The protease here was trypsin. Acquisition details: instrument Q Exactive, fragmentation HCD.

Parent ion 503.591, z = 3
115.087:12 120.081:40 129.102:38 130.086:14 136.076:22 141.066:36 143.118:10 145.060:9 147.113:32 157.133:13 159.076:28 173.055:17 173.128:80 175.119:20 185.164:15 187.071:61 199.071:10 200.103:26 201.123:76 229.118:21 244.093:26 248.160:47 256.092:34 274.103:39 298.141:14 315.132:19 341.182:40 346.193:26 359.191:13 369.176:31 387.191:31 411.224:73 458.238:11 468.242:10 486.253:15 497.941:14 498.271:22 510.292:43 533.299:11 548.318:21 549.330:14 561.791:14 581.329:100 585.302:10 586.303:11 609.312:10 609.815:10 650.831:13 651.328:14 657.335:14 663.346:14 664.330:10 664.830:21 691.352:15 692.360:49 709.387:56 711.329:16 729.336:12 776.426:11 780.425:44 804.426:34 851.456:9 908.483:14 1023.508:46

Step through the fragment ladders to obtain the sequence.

Precursor m/z = 503.591, charge = 3+, neutral mass = 1507.751 Da.

y ladder from the C-terminus, baseline water + proton = 19.018:
y1 147.113: +128.095 = K
y2 248.160: +101.047 = T
y3 411.224: +163.064 = Y
y4 510.292: +99.068 = V
y5 581.329: +71.037 = A
y6 709.387: +128.058 = Q
y7 780.425: +71.038 = A
y8 851.456: +71.031 = A
y9 908.483: +57.027 = G
y10 1023.508: +115.025 = possibly D
From the last y ion to the whole peptide (MH+): 485.25 = residues left unassigned

b series (read from the N-terminus; start 1.007, a proton):
b ion 187.071: +186.064 = possibly W, or A + D, or E + G (order not shown)
b ion 274.103: +87.032 = S
b ion 387.191: +113.088 = L/I
b ion 486.253: +99.062 = V
b ion 729.336: +243.083 = possibly D + Q, or E + N, or G + W (order not shown)

That gives {186.064}SLV{115.025}GAAQAVYTK; these steps do not settle the rest. Leu and Ile weigh the same, so both are written L.

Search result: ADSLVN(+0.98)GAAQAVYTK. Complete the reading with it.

186.064: AD, 186.064 by calculation
115.025: N(+0.98), 115.027 by calculation
Whole peptide: calculated 1507.752 Da, measured 1507.751.

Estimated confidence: 0.99
Annotation: y1-H2O 129.10; y1-NH3 130.09; imm(Y) 136.08; int. N(+0.98)G-CO 145.06; y1 147.11; a2 159.08; int. N(+0.98)G 173.06; int. SL-CO 173.13; b2 187.07; int. AQ 200.10; int. SL 201.12; int. N(+0.98)GA 244.09; y2 248.16; b3-H2O 256.09; b3 274.10; int. N(+0.98)GAA 315.13; y6-H2O^2+ 346.19; a4 359.19; b4-H2O 369.18; b4 387.19; y3 411.22; b5-H2O 468.24; b5 486.25; y4 510.29; y11^2+ 561.79; y5 581.33; y12-NH3^2+ 609.82; y6-NH3 692.36; y6 709.39; b8-H2O 711.33; b8 729.34; y7 780.43; y8 851.46; y9 908.48; y10 1023.51